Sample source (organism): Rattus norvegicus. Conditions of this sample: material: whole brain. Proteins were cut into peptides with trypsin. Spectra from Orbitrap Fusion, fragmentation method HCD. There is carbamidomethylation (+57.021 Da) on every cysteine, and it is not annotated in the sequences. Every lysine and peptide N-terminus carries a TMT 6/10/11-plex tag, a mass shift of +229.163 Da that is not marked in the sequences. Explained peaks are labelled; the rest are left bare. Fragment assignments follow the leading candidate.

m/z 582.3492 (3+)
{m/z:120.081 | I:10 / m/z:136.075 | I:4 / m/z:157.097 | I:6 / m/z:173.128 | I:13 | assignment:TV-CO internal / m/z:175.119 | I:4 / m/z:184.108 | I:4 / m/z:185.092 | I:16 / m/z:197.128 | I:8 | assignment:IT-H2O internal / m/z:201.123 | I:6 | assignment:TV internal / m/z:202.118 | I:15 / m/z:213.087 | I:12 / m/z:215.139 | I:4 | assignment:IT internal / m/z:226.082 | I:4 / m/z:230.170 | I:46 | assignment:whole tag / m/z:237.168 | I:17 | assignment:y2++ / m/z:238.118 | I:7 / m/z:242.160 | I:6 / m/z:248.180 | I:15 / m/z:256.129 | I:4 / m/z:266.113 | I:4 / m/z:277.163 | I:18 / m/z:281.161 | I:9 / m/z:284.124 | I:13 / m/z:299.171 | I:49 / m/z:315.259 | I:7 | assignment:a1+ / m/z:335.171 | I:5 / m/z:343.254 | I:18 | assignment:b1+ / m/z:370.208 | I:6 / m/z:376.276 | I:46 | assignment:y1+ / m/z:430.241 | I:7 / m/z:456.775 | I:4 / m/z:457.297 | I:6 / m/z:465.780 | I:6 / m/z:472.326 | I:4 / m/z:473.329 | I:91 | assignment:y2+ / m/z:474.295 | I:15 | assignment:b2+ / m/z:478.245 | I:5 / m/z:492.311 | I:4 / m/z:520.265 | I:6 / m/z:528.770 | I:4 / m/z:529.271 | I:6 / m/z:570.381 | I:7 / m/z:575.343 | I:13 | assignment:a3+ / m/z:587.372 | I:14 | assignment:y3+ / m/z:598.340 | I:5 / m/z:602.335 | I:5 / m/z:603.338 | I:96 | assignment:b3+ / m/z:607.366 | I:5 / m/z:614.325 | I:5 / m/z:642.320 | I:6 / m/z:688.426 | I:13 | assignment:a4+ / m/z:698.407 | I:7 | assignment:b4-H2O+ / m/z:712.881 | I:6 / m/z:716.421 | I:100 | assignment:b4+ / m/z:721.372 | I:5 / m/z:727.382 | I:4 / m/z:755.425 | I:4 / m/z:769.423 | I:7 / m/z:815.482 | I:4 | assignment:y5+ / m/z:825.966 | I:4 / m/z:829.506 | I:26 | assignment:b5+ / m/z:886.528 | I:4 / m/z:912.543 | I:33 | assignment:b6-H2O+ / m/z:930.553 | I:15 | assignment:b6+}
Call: LMEIITVENPK [99%]
Formula: C73[13C]8H139N15[15N]2O22S; Calculated mass: 1744.0210 Da; Matched intensity: 64%; Bond coverage: 9 of 10; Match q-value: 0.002; Precursor neutral mass: 1744.026 Da; Residues whose order the peaks leave open: V7-E8